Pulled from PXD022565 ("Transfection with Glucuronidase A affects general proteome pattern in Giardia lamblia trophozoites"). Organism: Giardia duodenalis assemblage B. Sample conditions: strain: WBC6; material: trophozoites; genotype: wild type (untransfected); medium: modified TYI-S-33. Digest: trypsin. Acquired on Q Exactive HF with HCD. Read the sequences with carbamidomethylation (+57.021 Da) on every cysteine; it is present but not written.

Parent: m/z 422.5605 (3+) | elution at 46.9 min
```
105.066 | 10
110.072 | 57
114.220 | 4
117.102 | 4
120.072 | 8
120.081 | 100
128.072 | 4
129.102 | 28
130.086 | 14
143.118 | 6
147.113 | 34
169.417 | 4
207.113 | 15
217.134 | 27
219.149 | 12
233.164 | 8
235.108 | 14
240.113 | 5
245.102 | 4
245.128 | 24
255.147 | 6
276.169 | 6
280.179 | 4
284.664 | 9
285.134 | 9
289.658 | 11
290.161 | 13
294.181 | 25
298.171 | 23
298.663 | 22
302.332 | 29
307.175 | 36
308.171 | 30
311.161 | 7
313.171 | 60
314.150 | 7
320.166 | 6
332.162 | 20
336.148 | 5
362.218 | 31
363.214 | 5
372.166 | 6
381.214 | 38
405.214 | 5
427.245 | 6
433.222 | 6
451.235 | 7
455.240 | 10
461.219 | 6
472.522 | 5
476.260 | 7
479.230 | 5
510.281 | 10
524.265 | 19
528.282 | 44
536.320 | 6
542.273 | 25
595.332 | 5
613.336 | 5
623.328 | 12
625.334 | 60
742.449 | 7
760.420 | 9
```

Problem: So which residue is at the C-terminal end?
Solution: That is lysine (K).

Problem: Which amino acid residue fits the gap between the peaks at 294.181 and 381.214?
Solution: For a gap of 87.033, the match is serine (S), with residue mass 87.032.

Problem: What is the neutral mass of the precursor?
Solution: 1264.660 Da, which is the difference m/z − 1.00728 multiplied by 3.

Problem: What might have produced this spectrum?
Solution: GLHFSVPFSFK
Conf.: very high

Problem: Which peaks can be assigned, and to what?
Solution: 110.07 [immonium H] | 120.08 [immonium F] | 129.10 [y1-H2O] | 130.09 [y1-NH3] | 143.12 [a2] | 147.11 [y1] | 207.11 [internal FS-CO] | 217.13 [internal PF-CO] | 235.11 [internal FS] | 245.13 [internal PF] | 276.17 [y2-H2O] | 280.18 [a3] | 285.13 [internal HF] | 290.16 [b3-H2O] | 294.18 [y2] | 308.17 [b3] | 313.17 [y5(2+)] | 314.15 [internal PFS-H2O] | 332.16 [internal PFS] | 372.17 [internal HFS] | 381.21 [y3] | 427.25 [a4] | 455.24 [b4] | 479.23 [internal PFSF] | 524.27 [b5-H2O] | 528.28 [y4] | 542.27 [b5] | 623.33 [b6-H2O] | 625.33 [y5]

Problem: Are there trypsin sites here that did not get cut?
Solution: No missed sites.

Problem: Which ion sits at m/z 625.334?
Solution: You are looking at y5 at m/z 625.334, which corresponds to the last 5 residues (PFSFK), charge 1+.